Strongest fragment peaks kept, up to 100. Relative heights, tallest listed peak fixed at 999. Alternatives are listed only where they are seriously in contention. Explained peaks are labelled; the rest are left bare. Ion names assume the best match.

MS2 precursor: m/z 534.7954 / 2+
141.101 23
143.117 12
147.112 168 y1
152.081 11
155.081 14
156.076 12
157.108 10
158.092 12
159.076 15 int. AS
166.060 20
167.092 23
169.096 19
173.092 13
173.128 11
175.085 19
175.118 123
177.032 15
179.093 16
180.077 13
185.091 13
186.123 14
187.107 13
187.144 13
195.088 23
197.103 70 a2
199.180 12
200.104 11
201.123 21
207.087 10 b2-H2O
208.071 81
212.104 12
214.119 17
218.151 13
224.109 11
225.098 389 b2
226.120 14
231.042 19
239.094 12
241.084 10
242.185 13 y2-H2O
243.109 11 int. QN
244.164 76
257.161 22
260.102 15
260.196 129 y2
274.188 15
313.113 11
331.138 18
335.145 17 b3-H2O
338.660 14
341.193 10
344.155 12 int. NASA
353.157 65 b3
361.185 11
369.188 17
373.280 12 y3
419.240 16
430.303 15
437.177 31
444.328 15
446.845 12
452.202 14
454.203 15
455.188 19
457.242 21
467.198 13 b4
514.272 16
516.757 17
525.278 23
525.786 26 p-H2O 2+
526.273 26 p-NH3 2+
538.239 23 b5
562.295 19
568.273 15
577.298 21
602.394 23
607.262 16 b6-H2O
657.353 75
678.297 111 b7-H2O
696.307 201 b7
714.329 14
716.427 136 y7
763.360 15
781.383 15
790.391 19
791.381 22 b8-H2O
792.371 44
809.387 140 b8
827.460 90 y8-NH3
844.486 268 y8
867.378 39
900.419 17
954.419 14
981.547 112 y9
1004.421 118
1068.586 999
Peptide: SHQNASAIIK
P(correct): 0.99
Competing matches: none close
PTMs: none | Formula: C45H77N15O15 | Calculated monoisotopic mass: 1067.5724 Da | Mass error: +3.6 ppm | Cleavages seen: 8 of 9 | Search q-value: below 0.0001 | Source protein: InaD-like protein (PATJ, Q8NI35) | Taxon: Homo sapiens | Order not fixed by the main ion series: S6-A7

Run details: The specimen is from Homo sapiens. The sample: strain: HCT116; material: cells; treatment: doxorubicin and biotin; dose: doxorubicin 1 µM; biotin 50 µM; time: 24 h; medium: McCoy's 5A with dialyzed FBS; extract: streptavidin enrichment of biotinylated proteins. Protein cleavage by trypsin. The data come from Q Exactive. Where isotope peaks gave a fragment's charge, it was converted to its singly charged m/z.